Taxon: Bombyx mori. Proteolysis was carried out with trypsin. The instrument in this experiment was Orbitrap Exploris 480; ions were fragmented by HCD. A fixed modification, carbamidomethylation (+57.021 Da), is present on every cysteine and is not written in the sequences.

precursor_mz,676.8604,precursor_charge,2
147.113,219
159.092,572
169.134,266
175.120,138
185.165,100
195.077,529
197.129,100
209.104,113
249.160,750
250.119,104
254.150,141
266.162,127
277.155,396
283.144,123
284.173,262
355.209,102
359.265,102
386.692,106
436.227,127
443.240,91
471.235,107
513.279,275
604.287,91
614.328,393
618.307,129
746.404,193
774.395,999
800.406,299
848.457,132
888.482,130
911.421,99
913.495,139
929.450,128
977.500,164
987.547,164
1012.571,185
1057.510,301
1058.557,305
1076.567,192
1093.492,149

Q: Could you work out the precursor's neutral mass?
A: Neutral mass: 1351.706 Da; formula: (m/z − 1.00728) × 2.

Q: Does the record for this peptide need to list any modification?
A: Yes. Present: oxidation on M6.

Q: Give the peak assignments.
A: 147.113 (y1+), 359.265 (y3+), 848.457 (y7+), 977.500 (y8+), 1076.567 (y9+), 277.155 (b2+), 913.495 (y8-CH4SO+), 1012.571 (y9-CH4SO+), 1058.557 (y9-H2O+), 249.160 (a2+)

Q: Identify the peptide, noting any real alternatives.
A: YLVENM(ox)DILVK
Estimated probability: 99%
Probable co-eluting peptide: VAYHFGVPVGAEWTGTAHK/3 at m/z 676.34, with 284.173 (y2+), 355.209 (y3+), 471.235 (b4+), 513.279 (y5+), 614.328 (y6+), 618.307 (b5+), 774.395 (b7+), 800.406 (y7+), 929.450 (y8+), 1057.510 (y10+)